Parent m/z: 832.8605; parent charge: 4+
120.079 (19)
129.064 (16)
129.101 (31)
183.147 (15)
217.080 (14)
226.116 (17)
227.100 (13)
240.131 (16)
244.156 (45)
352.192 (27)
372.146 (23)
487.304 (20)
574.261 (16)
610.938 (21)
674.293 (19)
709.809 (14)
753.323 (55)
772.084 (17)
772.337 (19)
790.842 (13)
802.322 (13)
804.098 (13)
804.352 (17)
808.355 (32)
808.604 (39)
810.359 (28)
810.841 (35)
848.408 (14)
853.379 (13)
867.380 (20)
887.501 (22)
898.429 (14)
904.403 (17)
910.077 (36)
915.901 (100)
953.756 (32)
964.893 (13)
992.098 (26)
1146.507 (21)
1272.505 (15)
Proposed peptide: unknown

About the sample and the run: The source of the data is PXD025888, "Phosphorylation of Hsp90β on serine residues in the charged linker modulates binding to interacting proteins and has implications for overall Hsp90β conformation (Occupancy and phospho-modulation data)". Organism(s): Homo sapiens. Instrument = Orbitrap Fusion.